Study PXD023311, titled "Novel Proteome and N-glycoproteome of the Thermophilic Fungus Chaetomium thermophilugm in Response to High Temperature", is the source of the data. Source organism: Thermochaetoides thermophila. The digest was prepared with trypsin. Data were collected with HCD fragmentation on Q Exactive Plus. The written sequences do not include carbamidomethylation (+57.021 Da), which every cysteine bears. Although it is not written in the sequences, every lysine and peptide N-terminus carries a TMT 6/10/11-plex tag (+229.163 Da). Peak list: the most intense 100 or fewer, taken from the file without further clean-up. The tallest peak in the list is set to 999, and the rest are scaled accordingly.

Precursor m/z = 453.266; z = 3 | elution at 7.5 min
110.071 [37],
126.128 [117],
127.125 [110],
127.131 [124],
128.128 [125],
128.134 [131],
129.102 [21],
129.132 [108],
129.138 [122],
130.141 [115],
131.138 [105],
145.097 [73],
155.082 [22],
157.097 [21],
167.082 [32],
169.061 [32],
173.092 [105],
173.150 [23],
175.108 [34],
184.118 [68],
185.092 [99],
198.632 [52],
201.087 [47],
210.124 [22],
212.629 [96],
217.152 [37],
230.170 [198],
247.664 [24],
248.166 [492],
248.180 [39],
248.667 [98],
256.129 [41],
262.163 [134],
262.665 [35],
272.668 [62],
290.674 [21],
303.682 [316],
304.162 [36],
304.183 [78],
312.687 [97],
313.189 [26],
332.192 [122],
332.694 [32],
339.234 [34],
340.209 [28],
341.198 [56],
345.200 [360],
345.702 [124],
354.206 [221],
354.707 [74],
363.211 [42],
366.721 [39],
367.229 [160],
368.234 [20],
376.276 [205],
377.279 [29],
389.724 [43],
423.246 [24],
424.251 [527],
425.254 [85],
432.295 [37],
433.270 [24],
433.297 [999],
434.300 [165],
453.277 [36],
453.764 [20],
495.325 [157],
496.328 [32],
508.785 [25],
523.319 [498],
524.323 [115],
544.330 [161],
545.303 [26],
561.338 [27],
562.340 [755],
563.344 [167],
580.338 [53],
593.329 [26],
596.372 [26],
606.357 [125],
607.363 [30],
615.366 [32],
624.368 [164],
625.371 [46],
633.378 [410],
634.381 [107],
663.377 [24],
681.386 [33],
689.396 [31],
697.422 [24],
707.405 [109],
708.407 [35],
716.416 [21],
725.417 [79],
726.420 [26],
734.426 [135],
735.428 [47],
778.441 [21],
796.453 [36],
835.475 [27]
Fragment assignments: y1 at 376.276; y2 at 433.297; y2++ at 217.152; y3 at 562.340; y4 at 633.378; y5 at 734.426; y6 at 835.475; b1 at 367.229; b1++ at 184.118; b2 at 424.251; b2++ at 212.629; b3 at 523.319; b3++ at 262.163; b4 at 624.368; b4++ at 312.687; b5 at 725.417; b5++ at 363.211; b6 at 796.453; y3-H2O at 544.330; y3-H2O++ at 272.668; y4-H2O at 615.366; y5-H2O at 716.416; b4-H2O at 606.357; b4-H2O++ at 303.682; b5-H2O at 707.405; b5-H2O++ at 354.206; b6-H2O at 778.441; b6-H2O++ at 389.724; a1 at 339.234; a3 at 495.325; a4 at 596.372; a5 at 697.422; internal GV-CO at 129.102; internal TA-CO at 145.097; internal TA-H2O at 155.082; internal GV at 157.097; internal TA at 173.092; internal AE at 201.087; imm H at 110.071; intact tag at 230.170; tag reporter at 126.128; tag reporter at 127.125; tag reporter at 127.131; tag reporter at 128.128; tag reporter at 128.134; tag reporter at 129.132; tag reporter at 129.138; tag reporter at 130.141; tag reporter at 131.138; b3++ M+1 at 262.665; b4-H2O++ M+1 at 304.183; b4++ M+1 at 313.189; b5-H2O++ M+1 at 354.707; b1 M+1 at 368.234; y1 M+1 at 377.279; b2 M+1 at 425.254; y2 M+1 at 434.300; a3 M+1 at 496.328; b3 M+1 at 524.323; y3 M+1 at 563.344; b4-H2O M+1 at 607.363; b4 M+1 at 625.371; y4 M+1 at 634.381; b5-H2O M+1 at 708.407; b5 M+1 at 726.420; y5 M+1 at 735.428
Leading candidate: HGVTTAEGK (prob. 0.99)
Modifications: only the fixed ones
Elemental formula: C53[13C]8H102N14[15N]2O18
Theoretical neutral mass: 1356.7767 Da
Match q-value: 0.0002
From protein: Malate synthase (CTHT_0012510, G0S166)
Residues: 466-474
Organism: Chaetomium thermophilum
Residues the ladder does not order: none